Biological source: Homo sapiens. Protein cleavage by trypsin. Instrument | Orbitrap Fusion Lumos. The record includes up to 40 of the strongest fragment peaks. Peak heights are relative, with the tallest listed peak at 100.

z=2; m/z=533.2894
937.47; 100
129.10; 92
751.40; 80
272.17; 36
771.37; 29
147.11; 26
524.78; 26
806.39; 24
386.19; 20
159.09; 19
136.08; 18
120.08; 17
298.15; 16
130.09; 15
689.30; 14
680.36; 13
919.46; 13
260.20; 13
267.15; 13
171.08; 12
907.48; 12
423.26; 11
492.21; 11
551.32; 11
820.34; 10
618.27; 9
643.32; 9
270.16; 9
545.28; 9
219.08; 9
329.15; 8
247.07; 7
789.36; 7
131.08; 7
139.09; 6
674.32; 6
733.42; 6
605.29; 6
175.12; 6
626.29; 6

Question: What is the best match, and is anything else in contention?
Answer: KWAEQYLK (99%)

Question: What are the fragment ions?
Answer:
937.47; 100 [y7]
129.10; 92 [y1-H2O]
751.40; 80 [y6]
272.17; 36 [unassigned]
771.37; 29 [unassigned]
147.11; 26 [y1]
524.78; 26 [precursor-NH3²⁺]
806.39; 24 [b6]
386.19; 20 [unassigned]
159.09; 19 [immonium W]
136.08; 18 [immonium Y]
120.08; 17 [unassigned]
298.15; 16 [b2-NH3]
130.09; 15 [y1-NH3]
689.30; 14 [unassigned]
680.36; 13 [y5]
919.46; 13 [b7]
260.20; 13 [y2]
267.15; 13 [unassigned]
171.08; 12 [unassigned]
907.48; 12 [unassigned]
423.26; 11 [y3]
492.21; 11 [int AEQY]
551.32; 11 [y4]
820.34; 10 [unassigned]
618.27; 9 [unassigned]
643.32; 9 [b5]
270.16; 9 [unassigned]
545.28; 9 [unassigned]
219.08; 9 [unassigned]
329.15; 8 [int AEQ]
247.07; 7 [unassigned]
789.36; 7 [b6-NH3]
131.08; 7 [unassigned]
139.09; 6 [unassigned]
674.32; 6 [unassigned]
733.42; 6 [unassigned]
605.29; 6 [unassigned]
175.12; 6 [unassigned]
626.29; 6 [b5-NH3]

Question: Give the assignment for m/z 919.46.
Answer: The peak at m/z 919.46 belongs to b7, i.e. the first 7 residues (KWAEQYL), charge 1+.